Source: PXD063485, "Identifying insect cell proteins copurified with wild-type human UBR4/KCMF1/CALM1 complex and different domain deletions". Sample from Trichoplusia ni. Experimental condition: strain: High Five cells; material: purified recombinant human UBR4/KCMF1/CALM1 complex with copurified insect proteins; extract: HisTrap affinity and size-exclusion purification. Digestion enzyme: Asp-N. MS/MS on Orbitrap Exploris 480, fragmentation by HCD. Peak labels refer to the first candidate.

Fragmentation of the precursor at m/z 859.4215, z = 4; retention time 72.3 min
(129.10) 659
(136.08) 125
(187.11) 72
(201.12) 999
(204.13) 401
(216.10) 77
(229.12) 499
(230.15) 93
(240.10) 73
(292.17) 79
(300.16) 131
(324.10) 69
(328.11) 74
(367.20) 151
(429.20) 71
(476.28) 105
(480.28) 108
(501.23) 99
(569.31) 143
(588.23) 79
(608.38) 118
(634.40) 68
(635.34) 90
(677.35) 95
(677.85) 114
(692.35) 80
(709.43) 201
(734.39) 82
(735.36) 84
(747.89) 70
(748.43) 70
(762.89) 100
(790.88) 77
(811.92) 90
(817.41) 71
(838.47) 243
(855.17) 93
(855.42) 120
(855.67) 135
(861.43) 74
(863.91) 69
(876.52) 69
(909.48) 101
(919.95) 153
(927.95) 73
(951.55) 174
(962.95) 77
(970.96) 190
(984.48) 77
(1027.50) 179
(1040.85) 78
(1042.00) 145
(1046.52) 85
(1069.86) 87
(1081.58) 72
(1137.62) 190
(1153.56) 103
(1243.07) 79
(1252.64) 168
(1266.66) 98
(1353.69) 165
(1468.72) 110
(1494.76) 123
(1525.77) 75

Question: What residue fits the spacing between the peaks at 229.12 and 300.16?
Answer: Peak-to-peak difference 71.04; matches alanine (A), residue mass 71.04.

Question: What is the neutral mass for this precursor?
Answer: Take the m/z, subtract 1.00728, multiply what remains by 4, and you get 3433.657 Da.

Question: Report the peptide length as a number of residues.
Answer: 30 amino acid residues.

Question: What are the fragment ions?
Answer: y2 204.13; y3 367.20; y4 480.28; y5 608.38; y6 709.43; y7 838.47; y8 951.55; y8 2+ 476.28; y10 1137.62; y10 2+ 569.31; y11 1252.64; y12 1353.69; y12 2+ 677.35; y13 1468.72; y17 2+ 970.96; y18 2+ 1027.50; b2 229.12; b3 300.16; b5 501.23; b8 817.41; b13 1494.76; b13 2+ 747.89; b16 2+ 919.95; y2-NH3 187.11; a2 201.12; precursor-NH3 4+ 855.17; SQ internal 216.10; KT internal 230.15; KY internal 292.17; YC[+57.0215] internal 324.10; GELE internal 429.20; imm. Y 136.08; y12 2+ 13C 677.85; precursor-NH3 4+ 13C 855.42; precursor-NH3 4+ 13C2 855.67

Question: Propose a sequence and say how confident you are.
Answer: DIANSKTSKYC[+57.0215]LISQEQDTDGELETKLYKG - 0.99